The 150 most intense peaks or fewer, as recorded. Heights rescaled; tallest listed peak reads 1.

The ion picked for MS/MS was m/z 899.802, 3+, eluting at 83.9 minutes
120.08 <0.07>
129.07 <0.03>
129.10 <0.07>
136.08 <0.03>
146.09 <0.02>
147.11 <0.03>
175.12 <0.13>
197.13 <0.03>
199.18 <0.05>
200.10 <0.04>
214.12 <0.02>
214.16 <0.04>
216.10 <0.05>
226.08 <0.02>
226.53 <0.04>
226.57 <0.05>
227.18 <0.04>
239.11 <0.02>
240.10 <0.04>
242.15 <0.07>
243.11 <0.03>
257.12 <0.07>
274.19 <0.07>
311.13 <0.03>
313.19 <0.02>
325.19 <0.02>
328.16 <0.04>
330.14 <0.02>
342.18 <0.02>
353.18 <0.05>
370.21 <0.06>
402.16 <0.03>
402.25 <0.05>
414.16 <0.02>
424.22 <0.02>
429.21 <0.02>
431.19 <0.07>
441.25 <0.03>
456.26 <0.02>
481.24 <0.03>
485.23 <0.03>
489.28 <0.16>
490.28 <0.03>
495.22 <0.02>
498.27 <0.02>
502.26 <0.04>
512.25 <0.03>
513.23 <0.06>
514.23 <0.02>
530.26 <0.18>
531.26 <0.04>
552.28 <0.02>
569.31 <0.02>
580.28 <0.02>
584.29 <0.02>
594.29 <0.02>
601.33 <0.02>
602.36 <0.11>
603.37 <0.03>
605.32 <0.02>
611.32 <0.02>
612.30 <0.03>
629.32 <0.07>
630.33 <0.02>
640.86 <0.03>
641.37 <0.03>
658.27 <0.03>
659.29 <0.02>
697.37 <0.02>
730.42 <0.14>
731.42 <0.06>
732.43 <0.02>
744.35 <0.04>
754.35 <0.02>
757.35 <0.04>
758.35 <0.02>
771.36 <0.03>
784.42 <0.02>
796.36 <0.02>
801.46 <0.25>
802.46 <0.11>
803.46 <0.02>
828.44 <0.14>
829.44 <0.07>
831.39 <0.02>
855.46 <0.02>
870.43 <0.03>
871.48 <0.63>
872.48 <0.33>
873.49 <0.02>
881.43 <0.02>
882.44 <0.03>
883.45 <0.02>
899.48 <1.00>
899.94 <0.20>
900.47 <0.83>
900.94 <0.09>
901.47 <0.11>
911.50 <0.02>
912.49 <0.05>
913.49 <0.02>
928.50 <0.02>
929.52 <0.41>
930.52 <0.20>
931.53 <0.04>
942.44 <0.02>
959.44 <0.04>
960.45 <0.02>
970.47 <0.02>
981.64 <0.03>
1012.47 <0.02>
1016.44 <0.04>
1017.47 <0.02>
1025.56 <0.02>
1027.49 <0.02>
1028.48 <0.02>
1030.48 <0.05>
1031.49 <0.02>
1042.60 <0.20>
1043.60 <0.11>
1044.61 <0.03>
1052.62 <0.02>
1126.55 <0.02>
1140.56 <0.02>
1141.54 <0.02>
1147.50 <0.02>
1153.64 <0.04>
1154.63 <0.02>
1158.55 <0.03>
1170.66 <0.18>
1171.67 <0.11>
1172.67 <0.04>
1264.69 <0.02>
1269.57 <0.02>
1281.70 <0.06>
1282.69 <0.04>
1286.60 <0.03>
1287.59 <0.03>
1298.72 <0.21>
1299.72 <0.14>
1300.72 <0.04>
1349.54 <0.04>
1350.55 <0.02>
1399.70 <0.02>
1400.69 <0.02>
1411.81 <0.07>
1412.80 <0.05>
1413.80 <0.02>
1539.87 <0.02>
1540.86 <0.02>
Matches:
1. TSQNVVDSQAQQIQQIQAQLSQVR, 99%
Modified residues: none
Theoretical neutral mass: 2696.3842 Da
Share of listed intensity explained: 47%
Bonds covered: 20 of 23
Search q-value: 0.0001
Order taken from the database: T1-N4
Assigned peaks:
  175.12 y(1)
  200.10 internal QA
  214.12 internal NV
  214.16 internal QI-28
  216.10 internal SQ
  242.15 internal QI
  243.11 internal QN
  257.12 internal QQ
  274.19 y(2)
  313.19 internal NVV
  328.16 internal QAQ
  330.14 internal SQN
  342.18 internal QNV
  370.21 internal QQI
  402.16 internal DSQA
  402.25 y(3)
  414.16 b(4)-17
  431.19 b(4)
  441.25 internal QNVV
  489.28 y(4)
  490.28 y(4) 13C
  498.27 internal QQIQ
  502.26 a(5)
  512.25 b(5)-18
  513.23 b(5)-17
  514.23 b(5)-17 13C
  530.26 b(5)
  531.26 b(5) 13C
  601.33 a(6)
  602.36 y(5)
  603.37 y(5) 13C
  612.30 b(6)-17
  629.32 b(6)
  630.33 b(6) 13C
  640.86 y(11)-18^2+
  641.37 y(11)-18^2+ 13C
  730.42 y(6)
  731.42 y(6) 13C
  732.43 y(6) 13C2
  744.35 b(7)
  801.46 y(7)
  802.46 y(7) 13C
  803.46 y(7) 13C2
  831.39 b(8)
  911.50 y(8)-18
  912.49 y(8)-17
  913.49 y(8)-17 13C
  929.52 y(8)
  930.52 y(8) 13C
  959.44 b(9)
  960.45 b(9) 13C
  1012.47 b(10)-18
  1030.48 b(10)
  1042.60 y(9)
  1043.60 y(9) 13C
  1044.61 y(9) 13C2
  1153.64 y(10)-17
  1158.55 b(11)
  1170.66 y(10)
  1171.67 y(10) 13C
  1172.67 y(10) 13C2
  1269.57 b(12)-17
  1281.70 y(11)-17
  1286.60 b(12)
  1298.72 y(11)
  1299.72 y(11) 13C
  1300.72 y(11) 13C2
  1411.81 y(12)
  1412.80 y(12) 13C
  1413.80 y(12) 13C2
  1539.87 y(13)
  1540.86 y(13) 13C

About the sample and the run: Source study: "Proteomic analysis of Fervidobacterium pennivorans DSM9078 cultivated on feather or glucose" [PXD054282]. The sample was taken from Fervidobacterium pennivorans DSM 9078. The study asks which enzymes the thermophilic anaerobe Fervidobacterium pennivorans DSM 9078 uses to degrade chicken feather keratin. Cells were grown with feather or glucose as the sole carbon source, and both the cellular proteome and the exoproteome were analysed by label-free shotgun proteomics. Experimental condition: strain: DSM 9078; genome: CP003260. Peptides were produced with trypsin as the protease. Acquisition was done on Orbitrap Exploris 480.